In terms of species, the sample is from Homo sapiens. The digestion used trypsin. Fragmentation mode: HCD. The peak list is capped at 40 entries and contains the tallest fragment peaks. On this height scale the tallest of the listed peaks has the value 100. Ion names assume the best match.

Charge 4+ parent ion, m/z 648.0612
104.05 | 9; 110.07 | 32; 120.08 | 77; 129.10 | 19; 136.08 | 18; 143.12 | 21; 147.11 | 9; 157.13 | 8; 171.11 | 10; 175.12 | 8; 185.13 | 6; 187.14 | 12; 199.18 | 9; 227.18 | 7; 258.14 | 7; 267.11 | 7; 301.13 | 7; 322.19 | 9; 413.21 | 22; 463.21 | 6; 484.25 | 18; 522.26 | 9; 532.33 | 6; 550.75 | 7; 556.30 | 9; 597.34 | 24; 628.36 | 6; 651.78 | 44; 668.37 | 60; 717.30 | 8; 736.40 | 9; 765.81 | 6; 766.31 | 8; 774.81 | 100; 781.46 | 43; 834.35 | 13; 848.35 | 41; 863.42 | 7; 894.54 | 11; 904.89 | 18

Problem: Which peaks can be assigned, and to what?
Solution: 104.05 (immonium M), 110.07 (immonium H), 120.08 (immonium F), 129.10 (y1-H2O+), 136.08 (immonium Y), 147.11 (y1+), 157.13 (internal IA-CO), 185.13 (internal IA), 199.18 (internal LI-CO), 227.18 (internal LI), 258.14 (y2-H2O+), 267.11 (internal HE), 301.13 (b2+), 322.19 (internal LAH), 413.21 (y3+), 484.25 (y4+), 550.75 (b9++), 556.30 (b4+), 597.34 (y5+), 651.78 (b11++), 668.37 (y6+), 717.30 (b12++), 765.81 (b13-H2O++), 766.31 (b13-NH3++), 774.81 (b13++), 781.46 (y7+), 848.35 (b14++), 894.54 (y8+), 904.89 (b15++)

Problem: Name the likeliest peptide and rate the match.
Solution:
1. HYRVPEGTC(cam)SDMDFLIALAHEK (prob. 99%)